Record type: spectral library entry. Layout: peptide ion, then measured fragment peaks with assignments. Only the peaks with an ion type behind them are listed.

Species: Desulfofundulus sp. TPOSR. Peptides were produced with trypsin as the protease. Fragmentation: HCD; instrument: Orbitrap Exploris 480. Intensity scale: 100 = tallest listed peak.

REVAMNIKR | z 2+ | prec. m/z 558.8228
102.0559 (3) (imm(E)); 112.0877 (3) (imm(R-NH3)); 157.1096 (7) (y1-H2O); 158.0932 (4) (y1-NH3); 175.1196 (57) (y1); 269.1256 (2) (b2-NH3); 286.1893 (3) (y2-NH3); 303.2171 (3) (y2); 471.7583 (3) (b8(2+)); 549.8168 (11) (precursor-H2O(2+))
550.3091 (100) (precursor-NH3(2+)); 587.2938 (3) (b5); 684.3182 (3) (b6-NH3); 701.3428 (11) (b6); 732.4261 (6) (y6); 786.4322 (9) (a7); 814.4334 (10) (b7); 831.4797 (14) (y7); 925.5020 (7) (b8-NH3); 942.5231 (45) (b8)
960.5339 (14) (y8)
ID confidence: secure

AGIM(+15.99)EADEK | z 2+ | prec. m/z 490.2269
101.0717 (11) (a2); 129.0665 (14) (b2); 129.1029 (57) (y1-H2O); 130.0869 (12) (y1-NH3); 143.1184 (34) (int GI-CO); 147.1140 (24) (y1); 171.1137 (12) (int GI); 242.1513 (21) (b3); 258.1471 (27) (y2-H2O); 276.1572 (34) (y2)
277.0896 (7) (int M(+15.99)E); 337.6567 (15) (y6-CH4SO(2+)); 369.6546 (10) (y6(2+)); 389.1888 (10) (b4); 391.1813 (11) (y3); 426.1997 (19) (y7(2+)); 458.2254 (7) (precursor-CH4SO(2+)); 462.2218 (22) (y4); 463.1486 (12) (int M(+15.99)EAD); 573.2616 (10) (y5-H2O)
591.2666 (49) (y5); 674.3026 (40) (y6-CH4SO); 720.2896 (10) (y6-H2O); 738.3008 (100) (y6); 844.4109 (8) (y8-CH4SO); 851.3954 (8) (y7); 908.4050 (13) (y8)
ID confidence: secure

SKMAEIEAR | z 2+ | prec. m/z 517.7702
175.1187 (8) (y1); 198.1254 (6) (b2-H2O); 216.1356 (27) (b2); 246.1568 (11) (y2); 329.1672 (6) (b3-H2O); 347.1765 (11) (b3); 418.2124 (3) (b4); 474.2562 (7) (y8(2+)); 488.2858 (12) (y4); 508.7695 (19) (precursor-H2O(2+))
617.3271 (16) (y5); 688.3654 (55) (y6); 819.4065 (100) (y7)
ID confidence: secure